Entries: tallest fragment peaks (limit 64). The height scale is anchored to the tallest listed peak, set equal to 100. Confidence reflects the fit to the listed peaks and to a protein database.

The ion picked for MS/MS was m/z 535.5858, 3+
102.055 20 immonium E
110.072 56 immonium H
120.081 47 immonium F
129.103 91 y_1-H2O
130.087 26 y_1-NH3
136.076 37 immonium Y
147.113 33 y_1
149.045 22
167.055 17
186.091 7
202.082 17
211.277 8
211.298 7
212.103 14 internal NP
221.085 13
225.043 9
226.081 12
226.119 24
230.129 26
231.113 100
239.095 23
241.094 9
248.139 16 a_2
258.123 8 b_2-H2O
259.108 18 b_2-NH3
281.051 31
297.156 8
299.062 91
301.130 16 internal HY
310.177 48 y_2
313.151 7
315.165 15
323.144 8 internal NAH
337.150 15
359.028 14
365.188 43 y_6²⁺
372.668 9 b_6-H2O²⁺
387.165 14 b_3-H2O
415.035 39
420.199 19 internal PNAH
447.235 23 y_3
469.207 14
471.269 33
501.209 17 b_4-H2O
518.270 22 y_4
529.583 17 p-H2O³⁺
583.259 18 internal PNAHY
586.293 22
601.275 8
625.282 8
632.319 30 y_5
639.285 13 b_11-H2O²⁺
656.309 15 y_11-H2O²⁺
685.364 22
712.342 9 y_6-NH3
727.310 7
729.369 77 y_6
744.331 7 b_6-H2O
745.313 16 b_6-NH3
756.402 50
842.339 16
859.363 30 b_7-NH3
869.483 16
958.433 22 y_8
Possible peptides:
1. QFENKDNPNAHYK	confident
Chemical formula: C70H101N21O23
Theoretical neutral mass: 1603.7379 Da
Mass error: -1.5 ppm
Share of listed intensity explained: 54%
Backbone bonds with an ion: 7 of 12
Taxon: Clostridioides difficile
Probably mixed in: NSIAVSGTHGK/2 at m/z 535.78, with b_2 202.082 | b_3 315.165 | y_6 586.293 | y_7 685.364 | y_8 756.402 | y_9 869.483

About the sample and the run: The sample originates from Clostridioides difficile 630. Sample conditions: strain: 630; material: spores; extract: total spore proteins, urea 8 M. Cleavage enzyme: trypsin. Instrument and fragmentation method: Q Exactive HF, HCD.